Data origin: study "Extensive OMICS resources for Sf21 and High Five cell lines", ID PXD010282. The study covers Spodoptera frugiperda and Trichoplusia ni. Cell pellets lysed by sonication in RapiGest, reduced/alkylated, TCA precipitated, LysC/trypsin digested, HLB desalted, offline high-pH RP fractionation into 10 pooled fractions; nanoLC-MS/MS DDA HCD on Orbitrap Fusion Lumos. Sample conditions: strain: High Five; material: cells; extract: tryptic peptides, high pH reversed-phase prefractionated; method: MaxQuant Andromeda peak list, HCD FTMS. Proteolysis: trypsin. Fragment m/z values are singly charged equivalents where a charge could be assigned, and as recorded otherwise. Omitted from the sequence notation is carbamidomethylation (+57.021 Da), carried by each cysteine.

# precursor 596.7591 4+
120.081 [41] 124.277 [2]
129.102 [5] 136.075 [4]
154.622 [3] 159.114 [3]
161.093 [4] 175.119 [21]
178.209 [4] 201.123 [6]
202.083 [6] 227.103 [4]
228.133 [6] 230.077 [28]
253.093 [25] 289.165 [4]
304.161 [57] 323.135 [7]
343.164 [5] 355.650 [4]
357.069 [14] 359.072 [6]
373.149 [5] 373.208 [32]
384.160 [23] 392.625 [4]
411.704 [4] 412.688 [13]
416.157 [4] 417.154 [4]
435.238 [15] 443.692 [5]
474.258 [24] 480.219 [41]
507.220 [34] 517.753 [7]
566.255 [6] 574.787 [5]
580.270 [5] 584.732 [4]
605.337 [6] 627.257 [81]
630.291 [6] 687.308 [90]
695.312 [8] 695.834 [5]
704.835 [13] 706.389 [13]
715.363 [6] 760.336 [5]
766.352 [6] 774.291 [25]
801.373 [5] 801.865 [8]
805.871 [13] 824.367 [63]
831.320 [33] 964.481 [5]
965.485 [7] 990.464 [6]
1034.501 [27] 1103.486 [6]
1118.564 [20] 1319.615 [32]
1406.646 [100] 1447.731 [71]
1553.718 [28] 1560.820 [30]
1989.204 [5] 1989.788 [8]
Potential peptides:
1. DHINM[+15.9949]M[+15.9949]GFSGNNPLHGPNDER 99%
Mods: oxidation on M5 and oxidation on M6 | Theoretical neutral mass: 2383.0070 Da | Precursor mass error: +0.1 ppm | Explained intensity: 63% | Backbone bonds with an ion: 14 of 20 | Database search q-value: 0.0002 | Taxon: Trichoplusia ni | Order not shown by the fragments: D1-H2, I3-N4, G10-N11, P13-L14, P17-D19
Fragment assignments:
mz,ion
175.119,y1
304.161,y2
630.291,y5
687.308,y6
824.367,y7
412.688,y7++
1034.501,y9
517.753,y9++
574.787,y10++
1319.615,y12
1406.646,y13
1553.718,y14
805.871,y15++
253.093,b2
480.219,b4
627.257,b5
774.291,b6
831.320,b7
416.157,b7++
566.255,y10-NH3++
695.312,y13-NH3++
202.083,int(ND-CO)
228.133,int(IN)
230.077,int(ND)
373.149,int(SGNN)
120.081,imm F